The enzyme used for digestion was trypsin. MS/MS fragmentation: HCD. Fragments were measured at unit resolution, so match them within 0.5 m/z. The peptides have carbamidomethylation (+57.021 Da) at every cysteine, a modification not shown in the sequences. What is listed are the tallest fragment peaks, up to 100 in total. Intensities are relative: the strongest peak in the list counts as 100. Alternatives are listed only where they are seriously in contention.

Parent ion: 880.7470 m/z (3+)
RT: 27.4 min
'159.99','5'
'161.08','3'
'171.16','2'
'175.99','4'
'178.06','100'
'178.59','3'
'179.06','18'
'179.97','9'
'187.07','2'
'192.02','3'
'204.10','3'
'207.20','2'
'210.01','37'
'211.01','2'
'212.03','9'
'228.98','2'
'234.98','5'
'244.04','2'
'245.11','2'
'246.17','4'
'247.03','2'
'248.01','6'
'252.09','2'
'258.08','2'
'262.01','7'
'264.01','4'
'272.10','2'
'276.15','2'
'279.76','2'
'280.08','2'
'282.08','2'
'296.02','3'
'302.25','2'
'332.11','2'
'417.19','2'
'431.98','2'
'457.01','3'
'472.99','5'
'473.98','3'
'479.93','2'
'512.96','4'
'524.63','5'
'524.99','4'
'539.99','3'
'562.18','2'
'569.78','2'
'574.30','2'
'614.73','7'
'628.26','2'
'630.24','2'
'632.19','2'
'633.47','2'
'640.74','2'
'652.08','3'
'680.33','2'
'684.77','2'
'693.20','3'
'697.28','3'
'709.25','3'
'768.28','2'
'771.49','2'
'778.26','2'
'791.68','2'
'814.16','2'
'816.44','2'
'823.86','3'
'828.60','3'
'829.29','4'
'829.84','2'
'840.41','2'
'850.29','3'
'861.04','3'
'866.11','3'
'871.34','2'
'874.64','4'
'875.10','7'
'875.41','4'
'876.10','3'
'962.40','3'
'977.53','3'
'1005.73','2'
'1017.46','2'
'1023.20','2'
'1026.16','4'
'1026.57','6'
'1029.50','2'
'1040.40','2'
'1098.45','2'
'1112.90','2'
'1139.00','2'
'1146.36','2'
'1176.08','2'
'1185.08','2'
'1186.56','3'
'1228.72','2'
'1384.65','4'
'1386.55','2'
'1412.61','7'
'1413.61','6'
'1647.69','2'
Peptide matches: {"CICRPGFAPSHEPHHCTPARPR": "90%"}
Explained intensity: 8% | Bond coverage: 6 of 21 | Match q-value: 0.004 | Neutral mass: 2639.219 Da | Order not fixed by the main ion series: C1-R4, P5-A8, P9-E12, P13-H14, H15-C16, T17-R20, P21-R22
Interpreted peaks:
246.17 → a2
272.10 → y2
697.28 → y6
823.86 → b14++
962.40 → b8
1026.16 → y18++
1228.72 → y10
1412.61 → b12
1413.61 → b12 iso1